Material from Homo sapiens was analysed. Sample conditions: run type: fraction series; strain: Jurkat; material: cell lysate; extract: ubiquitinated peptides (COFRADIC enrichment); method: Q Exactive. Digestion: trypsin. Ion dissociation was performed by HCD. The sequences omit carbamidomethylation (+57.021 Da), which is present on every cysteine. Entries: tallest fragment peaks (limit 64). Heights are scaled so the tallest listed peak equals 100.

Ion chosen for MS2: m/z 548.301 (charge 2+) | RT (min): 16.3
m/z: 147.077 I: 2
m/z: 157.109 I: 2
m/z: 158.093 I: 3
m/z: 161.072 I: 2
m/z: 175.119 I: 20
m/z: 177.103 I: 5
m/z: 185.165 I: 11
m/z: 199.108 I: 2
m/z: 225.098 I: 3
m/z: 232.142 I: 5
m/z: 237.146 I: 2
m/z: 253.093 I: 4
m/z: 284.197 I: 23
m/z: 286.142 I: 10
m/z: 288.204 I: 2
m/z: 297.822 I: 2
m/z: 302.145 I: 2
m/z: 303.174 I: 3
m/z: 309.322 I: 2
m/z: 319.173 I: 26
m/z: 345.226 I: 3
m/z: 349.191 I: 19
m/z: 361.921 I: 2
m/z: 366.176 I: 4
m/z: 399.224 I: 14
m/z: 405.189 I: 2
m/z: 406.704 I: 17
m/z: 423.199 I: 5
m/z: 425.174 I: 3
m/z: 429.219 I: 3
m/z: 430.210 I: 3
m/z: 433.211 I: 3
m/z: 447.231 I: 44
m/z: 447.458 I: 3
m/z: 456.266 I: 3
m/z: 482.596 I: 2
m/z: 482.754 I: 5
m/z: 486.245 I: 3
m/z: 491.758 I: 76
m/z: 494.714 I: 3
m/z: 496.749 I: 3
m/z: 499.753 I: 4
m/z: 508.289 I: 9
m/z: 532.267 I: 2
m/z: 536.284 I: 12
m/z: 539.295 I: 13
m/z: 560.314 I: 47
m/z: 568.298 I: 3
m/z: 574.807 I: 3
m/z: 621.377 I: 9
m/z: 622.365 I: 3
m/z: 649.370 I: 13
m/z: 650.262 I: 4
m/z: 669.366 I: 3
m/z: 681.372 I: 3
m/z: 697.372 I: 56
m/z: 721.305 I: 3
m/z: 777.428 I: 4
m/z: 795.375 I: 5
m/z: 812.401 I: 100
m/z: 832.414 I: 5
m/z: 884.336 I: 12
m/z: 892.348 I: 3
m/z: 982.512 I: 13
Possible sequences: {"(ac)-IKDHLQSGR": "60%", "IK(ac)DHLQSGR": "40%"}
Fragment matches (best match):
812.401 y(7)
697.372 y(6)
560.314 y(5)
447.231 y(4)
319.173 y(3)
284.197 b(2)
175.119 y(1)
349.191 y(6)^2
406.704 y(7)^2
399.224 b(3)
539.295 parent-18^2
649.370 b(5)
536.284 b(4)
508.289 a(4)
795.375 y(7)-17
232.142 y(2)
777.428 b(6)
253.093 int. DH
366.176 int. DHL
158.093 y(1)-17
225.098 int. DH-28
429.219 y(4)-18
302.145 y(3)-17
157.109 y(1)-18